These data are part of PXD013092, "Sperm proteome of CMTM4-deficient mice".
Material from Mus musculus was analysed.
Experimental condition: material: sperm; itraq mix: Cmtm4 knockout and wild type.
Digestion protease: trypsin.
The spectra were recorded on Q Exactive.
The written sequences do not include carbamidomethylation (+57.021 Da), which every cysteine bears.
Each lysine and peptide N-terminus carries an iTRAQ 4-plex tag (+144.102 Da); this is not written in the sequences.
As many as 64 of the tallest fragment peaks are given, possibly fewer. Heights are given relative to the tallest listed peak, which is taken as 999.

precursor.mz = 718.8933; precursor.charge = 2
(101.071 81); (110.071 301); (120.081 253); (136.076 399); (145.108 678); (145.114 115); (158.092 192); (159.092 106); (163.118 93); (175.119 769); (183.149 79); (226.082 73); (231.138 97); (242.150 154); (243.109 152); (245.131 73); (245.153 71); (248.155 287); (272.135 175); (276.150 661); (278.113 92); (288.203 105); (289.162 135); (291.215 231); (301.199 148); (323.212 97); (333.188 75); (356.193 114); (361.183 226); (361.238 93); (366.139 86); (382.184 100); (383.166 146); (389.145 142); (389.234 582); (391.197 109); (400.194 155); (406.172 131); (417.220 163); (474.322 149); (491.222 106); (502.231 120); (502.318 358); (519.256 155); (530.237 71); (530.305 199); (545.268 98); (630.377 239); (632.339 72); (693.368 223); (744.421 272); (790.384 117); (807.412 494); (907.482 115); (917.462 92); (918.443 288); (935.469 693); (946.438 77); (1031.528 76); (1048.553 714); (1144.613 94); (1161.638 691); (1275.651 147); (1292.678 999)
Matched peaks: y1 175.119, y8 1048.553, y7 935.469, y9 1161.638, tag ion 145.108, b1 276.150, b2 389.234, y6 807.412, imm Y 136.076, b3 502.318, y7-NH3 918.443, a1 248.155, b5 744.421, b4 630.377, y5 693.368, y4 530.305, y1-NH3 158.092, y2-NH3 272.135, y3 417.220, internal LQNY 519.256, y3-NH3 400.194, internal LQ 242.150, internal QN 243.109, a3 474.322, y2 289.162, internal QNY 406.172, y6-NH3 790.384, b6 907.482, internal LQN 356.193, internal NYL 391.197, y9-NH3 1144.613, a2 361.238, internal NY 278.113, imm Q 101.071, y8-NH3 1031.528
Proposed sequence: MLLQNYLQNR
Match probability: 99%
Theoretical neutral mass: 1435.7728 Da
Bond coverage: 9 of 9
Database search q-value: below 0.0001
Organism: Mus musculus
Measured neutral mass: 1435.772 Da
Residues the ladder does not order: none